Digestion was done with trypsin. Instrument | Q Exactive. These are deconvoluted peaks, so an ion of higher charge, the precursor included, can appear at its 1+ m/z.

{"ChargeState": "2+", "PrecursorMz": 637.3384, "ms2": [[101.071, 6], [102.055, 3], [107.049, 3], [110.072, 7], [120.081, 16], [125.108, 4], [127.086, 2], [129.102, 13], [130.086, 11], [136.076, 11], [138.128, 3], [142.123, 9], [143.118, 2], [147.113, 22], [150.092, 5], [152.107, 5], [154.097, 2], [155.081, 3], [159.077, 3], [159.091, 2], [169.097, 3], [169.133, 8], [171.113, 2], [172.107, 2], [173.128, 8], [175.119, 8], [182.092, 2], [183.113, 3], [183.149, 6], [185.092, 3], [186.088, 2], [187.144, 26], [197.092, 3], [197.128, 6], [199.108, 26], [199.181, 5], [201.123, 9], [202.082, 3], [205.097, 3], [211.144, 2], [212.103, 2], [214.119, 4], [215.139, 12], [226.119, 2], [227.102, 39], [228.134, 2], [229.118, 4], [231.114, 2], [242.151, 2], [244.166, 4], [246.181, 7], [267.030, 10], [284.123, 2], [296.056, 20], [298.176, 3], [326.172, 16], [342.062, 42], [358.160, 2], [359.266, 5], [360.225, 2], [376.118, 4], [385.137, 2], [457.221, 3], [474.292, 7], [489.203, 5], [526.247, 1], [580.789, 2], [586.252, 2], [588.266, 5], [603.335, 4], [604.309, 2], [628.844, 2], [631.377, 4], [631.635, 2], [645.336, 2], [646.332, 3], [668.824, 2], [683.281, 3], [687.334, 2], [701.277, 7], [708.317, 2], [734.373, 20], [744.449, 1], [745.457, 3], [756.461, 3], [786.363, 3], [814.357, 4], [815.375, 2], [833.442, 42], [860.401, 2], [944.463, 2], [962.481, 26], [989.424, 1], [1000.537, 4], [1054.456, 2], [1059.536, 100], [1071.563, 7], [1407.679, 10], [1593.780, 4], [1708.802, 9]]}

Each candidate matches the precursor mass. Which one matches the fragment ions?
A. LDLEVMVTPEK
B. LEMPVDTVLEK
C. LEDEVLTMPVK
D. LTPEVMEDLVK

D: LTPEVMEDLVK. How many b and y ions does each candidate match? 3 for A, 3 for B, 4 for C and 10 for D.

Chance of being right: 0.99
Fragment ions:
E immonium: 102.055
y1-H2O: 129.102
y1-NH3: 130.086
y1: 147.113
a2: 187.144
b2-H2O: 197.128
b2: 215.139
y2: 246.181
internal PEV: 326.172
internal EDL: 358.160
y3: 359.266
internal MED: 376.118
y4: 474.292
internal EVME: 489.203
internal PEVME: 586.252
y5: 603.335
internal PEVMED: 701.277
y6: 734.373
y7: 833.442
y8: 962.481
y9: 1059.536